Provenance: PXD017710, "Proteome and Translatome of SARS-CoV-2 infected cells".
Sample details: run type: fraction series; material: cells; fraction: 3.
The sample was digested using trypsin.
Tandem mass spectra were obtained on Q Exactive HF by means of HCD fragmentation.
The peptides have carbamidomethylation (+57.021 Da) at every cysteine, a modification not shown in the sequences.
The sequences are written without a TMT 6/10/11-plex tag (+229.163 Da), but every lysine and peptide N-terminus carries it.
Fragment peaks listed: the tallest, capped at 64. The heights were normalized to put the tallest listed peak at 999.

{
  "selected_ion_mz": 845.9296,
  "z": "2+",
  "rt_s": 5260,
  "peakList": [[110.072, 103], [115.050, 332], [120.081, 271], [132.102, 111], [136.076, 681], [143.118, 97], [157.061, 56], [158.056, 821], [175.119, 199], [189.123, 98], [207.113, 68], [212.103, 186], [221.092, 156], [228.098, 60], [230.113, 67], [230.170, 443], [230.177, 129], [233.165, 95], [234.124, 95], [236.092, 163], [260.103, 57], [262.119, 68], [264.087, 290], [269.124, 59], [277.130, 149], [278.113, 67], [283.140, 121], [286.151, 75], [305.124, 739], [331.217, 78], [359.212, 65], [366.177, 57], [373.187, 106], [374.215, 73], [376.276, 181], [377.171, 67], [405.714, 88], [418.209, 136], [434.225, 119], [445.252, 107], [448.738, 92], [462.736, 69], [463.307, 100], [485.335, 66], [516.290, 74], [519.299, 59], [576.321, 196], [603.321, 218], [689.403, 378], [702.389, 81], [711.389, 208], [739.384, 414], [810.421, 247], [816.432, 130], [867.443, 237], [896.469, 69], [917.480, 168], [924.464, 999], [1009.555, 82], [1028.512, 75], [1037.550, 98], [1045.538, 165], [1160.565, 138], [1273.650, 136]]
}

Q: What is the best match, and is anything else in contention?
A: TTSGYAGGLSSAYGGL, probability 99%

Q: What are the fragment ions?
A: 132.102: y1, 136.076: imm. Y, 189.123: y2, 230.170: intact tag, 278.113: int. YGG, 331.217: b1, 519.299: b3, 576.321: b4, 711.389: a5, 739.384: b5, 810.421: b6, 867.443: b7, 896.469: a8, 924.464: b8, 1009.555: a9, 1037.550: b9

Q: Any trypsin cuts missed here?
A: Zero.

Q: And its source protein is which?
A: Keratin, type II cytoskeletal 8 (KRT8, P05787), residues 415 to 430.

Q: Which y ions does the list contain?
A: y1 and y2.